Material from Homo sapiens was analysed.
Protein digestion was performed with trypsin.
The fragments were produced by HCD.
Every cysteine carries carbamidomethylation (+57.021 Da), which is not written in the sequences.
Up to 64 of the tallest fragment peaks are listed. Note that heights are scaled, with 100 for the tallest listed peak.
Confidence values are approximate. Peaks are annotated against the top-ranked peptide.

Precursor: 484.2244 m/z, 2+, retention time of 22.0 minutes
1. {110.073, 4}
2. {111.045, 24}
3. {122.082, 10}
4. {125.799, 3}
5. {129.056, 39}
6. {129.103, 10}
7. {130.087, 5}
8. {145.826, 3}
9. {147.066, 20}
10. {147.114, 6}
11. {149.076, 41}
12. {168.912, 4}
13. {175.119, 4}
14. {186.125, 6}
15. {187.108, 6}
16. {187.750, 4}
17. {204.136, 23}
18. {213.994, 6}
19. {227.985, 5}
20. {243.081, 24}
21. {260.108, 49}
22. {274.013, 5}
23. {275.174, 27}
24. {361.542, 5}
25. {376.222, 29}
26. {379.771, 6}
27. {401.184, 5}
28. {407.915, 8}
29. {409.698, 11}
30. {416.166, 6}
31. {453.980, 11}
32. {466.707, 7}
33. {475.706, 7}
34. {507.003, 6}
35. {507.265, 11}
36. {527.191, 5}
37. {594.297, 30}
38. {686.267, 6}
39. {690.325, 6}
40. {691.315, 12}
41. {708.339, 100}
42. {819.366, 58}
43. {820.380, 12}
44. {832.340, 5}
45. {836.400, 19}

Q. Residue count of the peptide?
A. A total of 9 residues.

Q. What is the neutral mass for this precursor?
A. 966.434 Da, calculated as (m/z − 1.00728) × 2.

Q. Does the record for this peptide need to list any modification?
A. None.

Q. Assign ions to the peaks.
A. {"147.114": "y1", "204.136": "y2", "275.174": "y3", "376.222": "y4", "507.265": "y5", "594.297": "y6", "708.339": "y7", "836.400": "y8", "260.108": "b2", "129.103": "y1-H2O", "130.087": "y1-NH3", "186.125": "y2-H2O", "187.108": "y2-NH3", "690.325": "y7-H2O", "691.315": "y7-NH3", "819.366": "y8-NH3", "409.698": "y8-H2O++", "243.081": "b2-NH3", "475.706": "parent-NH3++"}

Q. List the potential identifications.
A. MQNSMTAGK (0.99)